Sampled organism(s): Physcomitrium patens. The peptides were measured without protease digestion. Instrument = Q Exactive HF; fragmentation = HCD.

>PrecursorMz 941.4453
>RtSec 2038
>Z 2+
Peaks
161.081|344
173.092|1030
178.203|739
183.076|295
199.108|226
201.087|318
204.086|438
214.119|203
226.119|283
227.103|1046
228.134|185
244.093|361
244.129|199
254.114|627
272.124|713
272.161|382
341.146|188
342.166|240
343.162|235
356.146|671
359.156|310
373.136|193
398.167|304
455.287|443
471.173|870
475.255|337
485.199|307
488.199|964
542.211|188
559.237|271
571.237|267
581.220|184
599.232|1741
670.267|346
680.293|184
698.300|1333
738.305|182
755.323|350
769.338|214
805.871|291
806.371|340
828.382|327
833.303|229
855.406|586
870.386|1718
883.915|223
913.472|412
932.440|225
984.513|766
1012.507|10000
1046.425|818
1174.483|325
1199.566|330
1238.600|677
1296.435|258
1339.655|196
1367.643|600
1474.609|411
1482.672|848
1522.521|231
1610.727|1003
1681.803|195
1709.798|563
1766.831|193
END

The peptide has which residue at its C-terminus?
P = proline.

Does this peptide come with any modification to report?
No modifications to list.

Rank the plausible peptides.
AAAAEERELAPEEDQVGP (confident, 99%)

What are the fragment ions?
173.09	y2
183.08	int AE-18
199.11	int PE-28
201.09	int AE
214.12	b3
227.10	int PE
228.13	int QV
244.09	int DQ
254.11	int AAE-18
272.12	int AAE
272.16	y3
343.16	int DQV
356.15	int PEE
373.14	int EDQ
471.17	int PEED
599.23	int PEEDQ
698.30	int PEEDQV
755.32	y7-18
805.87	b15(2+)
806.37	b15(2+) isotope
828.38	b8
855.41	b16(2+)
870.39	y8
883.92	b17(2+)
932.44	prec-18(2+)
984.51	a10
1012.51	b10
1238.60	b12
1339.66	y12
1367.64	b13
1482.67	b14
1610.73	b15
1681.80	a16
1709.80	b16
1766.83	b17

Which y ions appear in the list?
y2, y3, y8 and y12.

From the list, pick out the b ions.
b3, b8, b10, b12, b13, b14, b15, b16 and b17.

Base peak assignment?
m/z 1012.507 is identified as b10, representing the first 10 residues (AAAAEERELA), charge 1+.